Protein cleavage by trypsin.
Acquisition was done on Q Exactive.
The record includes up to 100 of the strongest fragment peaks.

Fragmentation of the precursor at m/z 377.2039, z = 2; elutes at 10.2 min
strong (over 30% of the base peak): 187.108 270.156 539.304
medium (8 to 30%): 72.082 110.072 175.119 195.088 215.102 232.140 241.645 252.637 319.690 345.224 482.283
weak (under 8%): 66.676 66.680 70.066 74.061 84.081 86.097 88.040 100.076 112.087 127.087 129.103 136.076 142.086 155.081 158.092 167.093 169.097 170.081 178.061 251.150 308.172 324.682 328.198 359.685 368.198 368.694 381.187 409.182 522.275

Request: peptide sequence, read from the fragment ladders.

The uncharged mass of the precursor at m/z 377.2039 (2+) is 752.393 Da.

y fragments, read from the C-terminus, starting with one water and one proton (19.018):
y1 175.119: +156.101 = R
y2 232.140: +57.021 = G
y3 345.224: +113.084 = L/I
y4 482.283: +137.059 = H
y5 539.304: +57.021 = G
From the end of the y ladder to the whole peptide (MH+): 214.10 = tentatively D + V, order unknown

b ions read from the N-terminal end; the starting point is a proton (1.007):
b2 215.102: +214.095 = tentatively D + V, order unknown
b4 409.182: +194.080 = tentatively G + H, order unknown
From the last b ion to the whole peptide (MH+, less water): 326.21 = a stretch of undetermined residues

Partial sequence: <214.095>GHLGR. I and L are not distinguished.

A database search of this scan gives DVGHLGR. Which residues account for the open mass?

214.095 Da is DV, whose residues add up to 214.095.
Calculated mass 752.393 Da; observed 752.393 Da.

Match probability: 99%
Labelled peaks:
  187.108 a2
  539.304 y5
  270.156 y5++
  345.224 y3
  241.645 y4++
  110.072 imm. H
  72.082 imm. V
  232.140 y2
  195.088 int. GH
  319.690 y6++
  215.102 b2
  482.283 y4
  175.119 y1
  167.093 int. GH-CO
  308.172 int. GHL
  88.040 a1
  86.097 imm. L/I
  381.187 a4
  409.182 b4
  368.694 p-NH3++
  251.150 int. HL
  112.087 imm. R-NH3
  368.198 p-H2O++
  158.092 y1-NH3
  328.198 y3-NH3